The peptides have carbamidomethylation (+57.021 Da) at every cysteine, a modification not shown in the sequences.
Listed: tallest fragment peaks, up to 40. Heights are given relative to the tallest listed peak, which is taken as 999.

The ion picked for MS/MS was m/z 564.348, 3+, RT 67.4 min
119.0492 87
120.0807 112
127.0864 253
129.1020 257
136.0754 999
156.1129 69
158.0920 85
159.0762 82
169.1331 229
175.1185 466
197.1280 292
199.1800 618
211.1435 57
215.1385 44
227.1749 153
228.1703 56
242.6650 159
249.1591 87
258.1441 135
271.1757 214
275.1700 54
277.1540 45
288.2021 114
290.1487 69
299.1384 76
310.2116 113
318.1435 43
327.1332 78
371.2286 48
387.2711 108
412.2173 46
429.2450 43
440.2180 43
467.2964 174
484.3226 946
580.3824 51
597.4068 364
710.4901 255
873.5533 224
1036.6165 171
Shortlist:
1) LITGVK(carb)YYILPVIR (90%)
Modified residues: carbamylation on K6
Calculated monoisotopic mass: 1690.0182 Da
Bonds covered: 9 of 13
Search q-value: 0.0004
Neutral mass: 1690.022 Da
Assigned peaks:
119.0492 87 none
120.0807 112 none
127.0864 253 none
129.1020 257 none
136.0754 999 Y immonium
156.1129 69 none
158.0920 85 y1-NH3
159.0762 82 TG internal
169.1331 229 PV-CO internal
175.1185 466 y1
197.1280 292 PV internal
199.1800 618 a2
211.1435 57 LP internal
215.1385 44 IT internal
227.1749 153 b2
228.1703 56 none
242.6650 159 y4++
249.1591 87 YI-CO internal
258.1441 135 TGV internal
271.1757 214 y2-NH3
275.1700 54 none
277.1540 45 YI internal
288.2021 114 y2
290.1487 69 none
299.1384 76 YY-CO internal
310.2116 113 b3-H2O
318.1435 43 none
327.1332 78 YY internal
371.2286 48 ITGV internal
387.2711 108 y3
412.2173 46 none
429.2450 43 TGVK(carb) internal
440.2180 43 YYI internal
467.2964 174 y4-NH3
484.3226 946 none
580.3824 51 y5-NH3
597.4068 364 y5
710.4901 255 y6
873.5533 224 y7
1036.6165 171 y8

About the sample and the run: enzyme=trypsin. Fragmentation used: HCD.